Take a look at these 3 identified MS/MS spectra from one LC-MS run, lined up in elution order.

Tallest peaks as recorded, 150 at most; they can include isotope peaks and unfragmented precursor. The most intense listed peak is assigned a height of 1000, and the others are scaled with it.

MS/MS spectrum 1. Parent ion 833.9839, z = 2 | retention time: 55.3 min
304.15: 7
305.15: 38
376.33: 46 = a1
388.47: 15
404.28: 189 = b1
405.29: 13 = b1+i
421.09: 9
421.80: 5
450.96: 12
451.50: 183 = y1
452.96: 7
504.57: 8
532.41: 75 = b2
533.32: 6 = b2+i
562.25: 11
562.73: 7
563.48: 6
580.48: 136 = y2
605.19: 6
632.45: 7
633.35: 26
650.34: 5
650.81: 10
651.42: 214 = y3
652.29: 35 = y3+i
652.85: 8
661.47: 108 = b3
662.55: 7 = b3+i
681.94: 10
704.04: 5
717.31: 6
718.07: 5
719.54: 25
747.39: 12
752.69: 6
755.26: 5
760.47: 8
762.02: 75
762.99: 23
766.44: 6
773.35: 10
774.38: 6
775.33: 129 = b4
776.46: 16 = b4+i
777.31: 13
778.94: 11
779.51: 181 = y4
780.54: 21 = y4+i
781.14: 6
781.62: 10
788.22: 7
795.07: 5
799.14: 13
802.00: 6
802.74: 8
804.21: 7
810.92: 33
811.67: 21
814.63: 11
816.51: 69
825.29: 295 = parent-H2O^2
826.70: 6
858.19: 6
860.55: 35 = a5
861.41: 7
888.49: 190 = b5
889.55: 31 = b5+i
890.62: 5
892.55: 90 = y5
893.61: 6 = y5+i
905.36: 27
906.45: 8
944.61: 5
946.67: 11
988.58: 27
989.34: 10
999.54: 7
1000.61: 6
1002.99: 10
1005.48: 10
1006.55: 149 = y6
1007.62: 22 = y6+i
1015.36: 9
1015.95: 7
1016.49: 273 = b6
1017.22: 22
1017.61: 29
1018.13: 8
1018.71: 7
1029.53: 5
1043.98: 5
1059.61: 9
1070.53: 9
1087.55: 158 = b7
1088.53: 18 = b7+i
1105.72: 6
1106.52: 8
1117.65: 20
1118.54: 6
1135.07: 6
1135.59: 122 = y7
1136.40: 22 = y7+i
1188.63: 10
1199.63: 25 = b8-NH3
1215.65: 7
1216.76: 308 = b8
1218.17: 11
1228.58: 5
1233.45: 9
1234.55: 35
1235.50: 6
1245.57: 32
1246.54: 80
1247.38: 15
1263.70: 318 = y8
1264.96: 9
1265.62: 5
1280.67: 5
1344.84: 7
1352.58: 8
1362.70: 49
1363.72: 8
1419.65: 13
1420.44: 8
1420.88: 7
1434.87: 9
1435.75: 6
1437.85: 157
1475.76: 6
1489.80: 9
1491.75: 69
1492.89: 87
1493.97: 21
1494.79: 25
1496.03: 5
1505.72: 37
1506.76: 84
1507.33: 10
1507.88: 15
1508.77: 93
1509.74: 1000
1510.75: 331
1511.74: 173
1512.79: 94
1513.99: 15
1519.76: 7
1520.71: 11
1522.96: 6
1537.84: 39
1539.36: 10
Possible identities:
* [+304.2071]-VQENLQAEK[+304.2071] 99%
Source protein: Rod cGMP-specific 3',5'-cyclic phosphodiesterase subunit alpha (Pde6a, P27664); Position in protein: 68-76; Observed mass: 1665.953 Da

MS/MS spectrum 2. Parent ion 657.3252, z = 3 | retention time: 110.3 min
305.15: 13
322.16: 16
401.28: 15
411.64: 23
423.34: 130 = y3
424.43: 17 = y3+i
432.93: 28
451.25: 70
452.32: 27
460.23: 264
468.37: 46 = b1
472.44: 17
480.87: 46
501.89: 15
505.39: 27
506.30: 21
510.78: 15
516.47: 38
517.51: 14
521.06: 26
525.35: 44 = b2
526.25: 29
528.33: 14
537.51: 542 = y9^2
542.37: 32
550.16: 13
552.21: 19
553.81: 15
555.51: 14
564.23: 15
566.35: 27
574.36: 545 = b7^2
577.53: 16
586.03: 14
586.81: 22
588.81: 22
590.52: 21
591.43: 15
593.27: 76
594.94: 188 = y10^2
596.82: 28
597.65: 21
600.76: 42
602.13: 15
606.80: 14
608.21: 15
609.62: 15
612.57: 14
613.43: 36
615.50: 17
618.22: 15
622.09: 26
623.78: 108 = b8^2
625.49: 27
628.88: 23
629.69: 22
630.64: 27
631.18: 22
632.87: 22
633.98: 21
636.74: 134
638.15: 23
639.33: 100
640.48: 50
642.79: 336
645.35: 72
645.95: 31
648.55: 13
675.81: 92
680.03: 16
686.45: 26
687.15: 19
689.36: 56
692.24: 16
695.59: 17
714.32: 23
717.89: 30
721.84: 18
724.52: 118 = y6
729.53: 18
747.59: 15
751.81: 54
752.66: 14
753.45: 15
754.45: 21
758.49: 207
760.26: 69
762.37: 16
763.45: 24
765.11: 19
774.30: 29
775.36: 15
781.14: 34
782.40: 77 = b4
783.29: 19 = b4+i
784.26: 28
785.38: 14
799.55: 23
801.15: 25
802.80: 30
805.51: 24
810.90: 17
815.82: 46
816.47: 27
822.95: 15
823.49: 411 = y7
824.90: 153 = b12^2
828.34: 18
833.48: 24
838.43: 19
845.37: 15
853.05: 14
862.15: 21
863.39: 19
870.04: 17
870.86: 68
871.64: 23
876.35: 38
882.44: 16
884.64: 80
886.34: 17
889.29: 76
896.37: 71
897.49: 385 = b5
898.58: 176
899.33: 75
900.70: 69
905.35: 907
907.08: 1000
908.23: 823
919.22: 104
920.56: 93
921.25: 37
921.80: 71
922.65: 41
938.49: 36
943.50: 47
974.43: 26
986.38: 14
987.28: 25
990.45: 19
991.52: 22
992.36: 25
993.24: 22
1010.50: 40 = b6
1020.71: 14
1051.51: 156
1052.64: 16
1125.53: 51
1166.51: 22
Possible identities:
* [+304.2071]-YGQEDIDVMGLTFR plus a sodium ion in place of a proton (+21.982 Da), site not determined 90%
Source protein: S-arrestin (Sag, P20443); Position in protein: 68-81; Observed mass: 1968.954 Da

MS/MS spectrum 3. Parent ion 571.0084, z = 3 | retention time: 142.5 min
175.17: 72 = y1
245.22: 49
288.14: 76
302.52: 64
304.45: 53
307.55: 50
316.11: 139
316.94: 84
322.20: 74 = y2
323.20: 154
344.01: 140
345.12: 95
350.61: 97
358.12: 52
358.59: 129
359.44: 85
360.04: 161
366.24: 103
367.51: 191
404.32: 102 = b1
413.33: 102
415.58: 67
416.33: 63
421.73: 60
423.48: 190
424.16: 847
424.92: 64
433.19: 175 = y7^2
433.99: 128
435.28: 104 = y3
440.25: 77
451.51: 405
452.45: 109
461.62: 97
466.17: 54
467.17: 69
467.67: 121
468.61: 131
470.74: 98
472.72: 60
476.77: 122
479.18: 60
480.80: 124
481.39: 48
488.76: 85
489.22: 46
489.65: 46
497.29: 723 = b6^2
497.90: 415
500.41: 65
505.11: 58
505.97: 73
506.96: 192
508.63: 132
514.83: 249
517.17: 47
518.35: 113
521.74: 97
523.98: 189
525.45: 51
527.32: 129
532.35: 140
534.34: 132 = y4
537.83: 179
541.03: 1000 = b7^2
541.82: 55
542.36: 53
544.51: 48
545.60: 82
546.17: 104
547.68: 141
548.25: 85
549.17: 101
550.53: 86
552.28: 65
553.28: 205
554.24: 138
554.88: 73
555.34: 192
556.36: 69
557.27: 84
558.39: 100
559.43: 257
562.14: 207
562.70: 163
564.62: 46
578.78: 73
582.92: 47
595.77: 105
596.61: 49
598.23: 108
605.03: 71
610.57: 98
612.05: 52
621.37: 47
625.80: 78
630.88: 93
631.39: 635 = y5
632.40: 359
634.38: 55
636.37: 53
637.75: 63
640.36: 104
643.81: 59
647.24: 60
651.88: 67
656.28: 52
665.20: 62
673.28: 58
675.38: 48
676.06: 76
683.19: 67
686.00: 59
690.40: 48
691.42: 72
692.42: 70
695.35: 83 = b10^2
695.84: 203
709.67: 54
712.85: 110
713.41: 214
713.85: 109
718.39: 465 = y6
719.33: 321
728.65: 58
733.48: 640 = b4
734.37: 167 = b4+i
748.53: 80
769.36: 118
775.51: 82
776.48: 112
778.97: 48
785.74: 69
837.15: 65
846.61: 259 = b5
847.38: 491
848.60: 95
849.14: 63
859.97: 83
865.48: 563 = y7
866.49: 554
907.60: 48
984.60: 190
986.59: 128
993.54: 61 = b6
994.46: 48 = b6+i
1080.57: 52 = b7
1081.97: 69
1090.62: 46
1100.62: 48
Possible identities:
* [+304.2071]-VLSEIFSPVLFR 99%
Source protein: Phosphatidylinositol 3-kinase regulatory subunit alpha (Pik3r1, P26450); Position in protein: 263-274; Observed mass: 1710.003 Da

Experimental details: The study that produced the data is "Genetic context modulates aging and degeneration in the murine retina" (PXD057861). Taxon: Mus musculus. The sample: material: retina; mixed conditions: nine mouse strains at 4, 12 and 18 months, both sexes, plus pooled carrier channel. Digest: trypsin. Instrument: Orbitrap Eclipse; fragmentation: CID. The fragment scans are low resolution (about ±0.5 m/z).